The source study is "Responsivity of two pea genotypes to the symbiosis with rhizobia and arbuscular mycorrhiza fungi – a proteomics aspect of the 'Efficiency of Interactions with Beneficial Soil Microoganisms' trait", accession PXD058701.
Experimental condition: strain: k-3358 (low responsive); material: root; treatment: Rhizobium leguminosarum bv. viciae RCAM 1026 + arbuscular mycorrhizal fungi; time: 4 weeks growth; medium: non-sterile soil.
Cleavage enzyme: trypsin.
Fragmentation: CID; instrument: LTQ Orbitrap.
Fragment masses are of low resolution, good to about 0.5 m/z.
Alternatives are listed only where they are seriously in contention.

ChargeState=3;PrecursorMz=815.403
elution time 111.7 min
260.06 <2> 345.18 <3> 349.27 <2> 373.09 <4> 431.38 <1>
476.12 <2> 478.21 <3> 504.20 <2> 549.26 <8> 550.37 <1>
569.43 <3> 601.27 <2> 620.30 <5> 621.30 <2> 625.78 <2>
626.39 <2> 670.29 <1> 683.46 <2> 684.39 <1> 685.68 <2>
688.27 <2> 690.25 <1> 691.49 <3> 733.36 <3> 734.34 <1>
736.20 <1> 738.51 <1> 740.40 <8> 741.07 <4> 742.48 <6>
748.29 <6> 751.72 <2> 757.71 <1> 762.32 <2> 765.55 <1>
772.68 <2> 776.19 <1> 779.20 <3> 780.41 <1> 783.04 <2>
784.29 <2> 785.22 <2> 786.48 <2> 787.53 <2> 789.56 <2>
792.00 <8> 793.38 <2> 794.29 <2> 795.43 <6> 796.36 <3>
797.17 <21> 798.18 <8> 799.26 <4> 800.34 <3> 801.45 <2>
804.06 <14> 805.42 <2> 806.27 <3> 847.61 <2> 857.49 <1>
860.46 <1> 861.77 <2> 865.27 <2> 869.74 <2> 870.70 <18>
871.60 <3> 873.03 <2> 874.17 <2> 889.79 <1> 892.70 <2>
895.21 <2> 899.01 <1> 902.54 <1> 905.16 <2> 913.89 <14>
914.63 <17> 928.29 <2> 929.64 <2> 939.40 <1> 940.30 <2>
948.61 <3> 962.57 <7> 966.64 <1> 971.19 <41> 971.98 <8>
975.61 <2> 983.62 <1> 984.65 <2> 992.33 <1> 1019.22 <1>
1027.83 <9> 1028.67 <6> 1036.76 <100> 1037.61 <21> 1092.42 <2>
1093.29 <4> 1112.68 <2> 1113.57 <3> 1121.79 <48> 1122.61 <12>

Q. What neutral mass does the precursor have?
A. The m/z less the proton mass (1.00728), all multiplied by 3, is 2443.187 Da.

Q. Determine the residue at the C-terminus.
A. Arginine, R.

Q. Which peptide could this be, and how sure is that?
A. AMGIMNSFINDIFEKLAAESSR
Certainty: 0.98

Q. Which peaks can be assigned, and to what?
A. 478.21 y4, 549.26 y5, 620.30 y6, 733.36 y7, 569.43 y10^2+, 683.46 y12^2+, 740.40 y13^2+, 797.17 y14^2+, 870.70 y15^2+, 913.89 y16^2+, 971.19 y17^2+, 1036.76 y18^2+, 1093.29 y19^2+, 1121.79 y20^2+, 373.09 b4, 601.27 b6-NH3, 1027.83 y18-H2O^2+ or y18-NH3^2+, 550.37 y5 M+1, 621.30 y6 M+1, 734.34 y7 M+1

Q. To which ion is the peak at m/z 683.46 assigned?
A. The m/z 683.46 peak is y12^2+, meaning the last 12 residues (DIFEKLAAESSR), charge 2+.

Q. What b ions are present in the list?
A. b4.

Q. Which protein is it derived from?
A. Histone H2B (KIW84_052169, A0A9D4WP72, Pisum sativum), residues 135 to 156 (shared; other genes: 12).

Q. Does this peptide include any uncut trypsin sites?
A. 1: after K15.